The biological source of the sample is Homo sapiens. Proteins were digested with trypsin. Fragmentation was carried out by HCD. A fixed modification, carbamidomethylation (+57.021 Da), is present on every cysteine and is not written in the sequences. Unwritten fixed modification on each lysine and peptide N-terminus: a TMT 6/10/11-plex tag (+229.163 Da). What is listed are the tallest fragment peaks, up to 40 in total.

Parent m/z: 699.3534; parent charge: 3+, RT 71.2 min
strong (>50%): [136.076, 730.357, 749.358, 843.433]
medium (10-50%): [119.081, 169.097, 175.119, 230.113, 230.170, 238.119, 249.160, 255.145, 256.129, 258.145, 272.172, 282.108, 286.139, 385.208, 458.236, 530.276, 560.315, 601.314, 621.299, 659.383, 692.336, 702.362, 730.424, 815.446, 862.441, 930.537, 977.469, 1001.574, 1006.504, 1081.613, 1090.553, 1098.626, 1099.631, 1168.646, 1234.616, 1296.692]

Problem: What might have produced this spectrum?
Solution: GNEAELYIDIGAYGEPR (0.99)

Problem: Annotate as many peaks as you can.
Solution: 136.076 -> imm. Y, 175.119 -> y1, 230.170 -> cleaved tag, 255.145 -> y2-NH3, 272.172 -> y2, 286.139 -> internal DIG, 458.236 -> y4, 530.276 -> b3, 601.314 -> b4, 621.299 -> y5, 692.336 -> y6, 702.362 -> a5, 730.357 -> b5, 749.358 -> y7, 862.441 -> y8, 977.469 -> y9, 1006.504 -> b7, 1090.553 -> y10, 1234.616 -> b9

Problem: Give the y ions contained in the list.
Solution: y1, y2, y4, y5, y6, y7, y8, y9 and y10.